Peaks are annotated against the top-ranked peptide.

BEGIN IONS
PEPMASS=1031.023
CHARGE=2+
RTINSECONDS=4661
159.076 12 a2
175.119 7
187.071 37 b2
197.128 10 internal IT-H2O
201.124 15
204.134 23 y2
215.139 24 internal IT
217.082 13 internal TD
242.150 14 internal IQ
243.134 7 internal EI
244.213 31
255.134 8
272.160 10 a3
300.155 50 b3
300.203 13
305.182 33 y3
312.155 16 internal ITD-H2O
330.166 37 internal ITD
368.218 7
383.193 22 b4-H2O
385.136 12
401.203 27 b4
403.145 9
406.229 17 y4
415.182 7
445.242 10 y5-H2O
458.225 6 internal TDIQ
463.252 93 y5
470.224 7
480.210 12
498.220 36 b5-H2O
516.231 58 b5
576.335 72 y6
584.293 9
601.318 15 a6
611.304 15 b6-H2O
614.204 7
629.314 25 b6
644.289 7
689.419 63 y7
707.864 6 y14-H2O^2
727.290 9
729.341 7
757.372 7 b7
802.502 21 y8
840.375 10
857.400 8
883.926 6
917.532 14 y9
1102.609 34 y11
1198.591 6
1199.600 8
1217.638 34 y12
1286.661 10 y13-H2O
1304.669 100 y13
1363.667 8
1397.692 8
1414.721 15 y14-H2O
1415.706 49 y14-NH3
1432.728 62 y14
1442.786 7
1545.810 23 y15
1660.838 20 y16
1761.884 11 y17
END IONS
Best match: GEITDIQSDANDILLGTTGK (prob. 99%)
PTMs: none; Calculated mass: 2060.0273 Da; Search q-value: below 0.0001; Species: Entamoeba histolytica; Residues whose order the peaks leave open: G1-E2, A10-N11, G19-K20

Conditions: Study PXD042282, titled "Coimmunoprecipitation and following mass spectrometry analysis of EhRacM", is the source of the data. Organism of origin: Entamoeba histolytica HM-1:IMSS. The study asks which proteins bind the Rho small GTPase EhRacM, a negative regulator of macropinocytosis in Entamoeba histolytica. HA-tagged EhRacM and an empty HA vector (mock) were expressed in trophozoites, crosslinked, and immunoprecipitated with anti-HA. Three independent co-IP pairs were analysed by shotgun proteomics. The sample: strain: HM-1:IMSS; material: trophozoites; genotype: empty vector (pEhEx-HA mock); treatment: DSP crosslinking; medium: BIS medium; extract: anti-HA co-immunoprecipitation eluate. The peptides result from digestion with trypsin. What were the spectra measured on? Orbitrap Fusion Lumos.